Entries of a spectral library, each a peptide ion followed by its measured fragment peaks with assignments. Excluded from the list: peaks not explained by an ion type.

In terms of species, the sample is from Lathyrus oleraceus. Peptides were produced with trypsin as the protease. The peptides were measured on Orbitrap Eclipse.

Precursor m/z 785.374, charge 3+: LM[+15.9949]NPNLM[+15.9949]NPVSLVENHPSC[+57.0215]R
197.129 (125) = b2-CH4SO+
212.103 (200) = int(NP)
261.127 (642) = b2+
262.086 (154) = int(M[+15.9949]N)
300.192 (276) = int(VSL)
311.172 (232) = b3-CH4SO+
375.171 (380) = b3+
472.221 (117) = b4+
519.236 (886) = y4+
586.267 (178) = b5+
599.786 (124) = y10++
656.295 (254) = y5+
660.655 (411) = y17+++
697.848 (421) = y12++
754.868 (236) = y13++
770.338 (298) = y6+
796.386 (123) = y14-CH4SO++
828.387 (266) = y14++
884.928 (239) = y15++
899.380 (537) = y7+
941.949 (144) = y16++
958.475 (374) = y17-CH4SO++
960.428 (145) = b8+
981.964 (205) = y17-NH3++
990.476 (999) = y17++
998.448 (425) = y8+
1015.498 (163) = y18-CH4SO++
1038.985 (165) = y18-NH3++
1047.497 (409) = y18++
1094.499 (151) = y9-NH3+
1111.533 (253) = y9+
1198.563 (708) = y10+
1394.682 (566) = y12+
1508.728 (196) = y13+
Estimated probability: 99%

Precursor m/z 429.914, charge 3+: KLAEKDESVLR
158.092 (215) = y1-NH3+
175.119 (999) = y1+
387.272 (217) = y3+
423.738 (384) = y7++
474.305 (613) = y4+
479.255 (290) = y8-H2O++
523.780 (561) = y9++
557.304 (492) = b10++
580.322 (554) = y10++
585.331 (233) = y5-H2O+
603.346 (570) = y5+
718.372 (945) = y6+
846.471 (246) = y7+
Estimated probability: 99%